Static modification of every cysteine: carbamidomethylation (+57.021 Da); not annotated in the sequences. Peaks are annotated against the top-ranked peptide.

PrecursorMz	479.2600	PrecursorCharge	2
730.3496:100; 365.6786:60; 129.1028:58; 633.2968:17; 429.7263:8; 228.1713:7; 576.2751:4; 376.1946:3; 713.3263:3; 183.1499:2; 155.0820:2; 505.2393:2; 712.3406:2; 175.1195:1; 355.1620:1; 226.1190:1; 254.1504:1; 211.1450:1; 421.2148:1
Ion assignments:
- y1 +R, 175.1195
- y3 +NS, 376.1946
- y4 +E, 505.2393
- y5 +A, 576.2751
- y6 +G, 633.2968
- y7 +P, 730.3496
- y7++, 365.6786
- y8++ +K, 429.7263
- b2 +VK, 228.1713
- y7-H2O, 712.3406
- y7-NH3, 713.3263
- y8-NH3++, 421.2148
- b2-NH3, 211.1450
- int PG, 155.0820
- int PGA, 226.1190
- int PGAE, 355.1620
Suggested sequence: VKPGAENSR
Conf.: very high, 99%
Close rivals: none found
Modifications: none | Chemical formula: C39H68N14O14 | Mass error: +1.6 ppm | Matched intensity: 78% | Protein: Sterol carrier protein 2 (SCP2, P22307) | Residues: 25-33 | Observed mass: 956.505 Da | Order not fixed by the main ion series: N7-S8

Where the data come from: In terms of species, the sample is from Homo sapiens. Ion dissociation was performed by HCD.